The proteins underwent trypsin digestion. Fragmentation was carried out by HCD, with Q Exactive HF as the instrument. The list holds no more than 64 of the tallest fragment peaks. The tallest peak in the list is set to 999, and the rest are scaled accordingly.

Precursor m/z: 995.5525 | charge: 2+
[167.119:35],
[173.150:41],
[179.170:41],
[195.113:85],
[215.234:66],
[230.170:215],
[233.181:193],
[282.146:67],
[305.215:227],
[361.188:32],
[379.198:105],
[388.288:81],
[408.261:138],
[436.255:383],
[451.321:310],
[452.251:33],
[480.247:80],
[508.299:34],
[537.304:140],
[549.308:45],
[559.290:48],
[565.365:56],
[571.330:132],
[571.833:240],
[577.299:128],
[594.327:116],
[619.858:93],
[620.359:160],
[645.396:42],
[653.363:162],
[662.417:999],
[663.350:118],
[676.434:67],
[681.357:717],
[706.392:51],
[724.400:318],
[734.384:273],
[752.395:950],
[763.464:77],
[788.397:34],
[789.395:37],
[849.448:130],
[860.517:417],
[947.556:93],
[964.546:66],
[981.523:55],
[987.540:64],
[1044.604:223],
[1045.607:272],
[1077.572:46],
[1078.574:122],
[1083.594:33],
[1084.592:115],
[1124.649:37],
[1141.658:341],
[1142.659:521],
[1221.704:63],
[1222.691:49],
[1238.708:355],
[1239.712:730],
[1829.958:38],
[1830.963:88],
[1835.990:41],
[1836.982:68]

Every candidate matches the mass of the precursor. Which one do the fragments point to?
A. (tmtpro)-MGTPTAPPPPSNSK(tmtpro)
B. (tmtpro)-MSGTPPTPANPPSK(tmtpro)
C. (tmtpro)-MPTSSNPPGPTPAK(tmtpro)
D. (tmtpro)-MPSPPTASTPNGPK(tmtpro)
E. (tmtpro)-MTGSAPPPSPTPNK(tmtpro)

(E)

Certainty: 99%
Peak assignments: {"167.119": "int PP-CO", "195.113": "int PP", "282.146": "int PPS", "305.215": "intact tag", "379.198": "int PPPS", "408.261": "a1", "436.255": "b1", "451.321": "y1", "480.247": "int PPSPT", "537.304": "b2", "565.365": "y2", "571.330": "y8++", "577.299": "int PPPSPT", "594.327": "b3", "619.858": "y9++", "645.396": "y3-NH3", "653.363": "a4", "662.417": "y3", "663.350": "b4-H2O", "681.357": "b4", "724.400": "a5", "734.384": "b5-H2O", "752.395": "b5", "763.464": "y4", "849.448": "b6", "860.517": "y5", "947.556": "y6", "1044.604": "y7", "1045.607": "y7 13C", "1141.658": "y8", "1238.708": "y9"}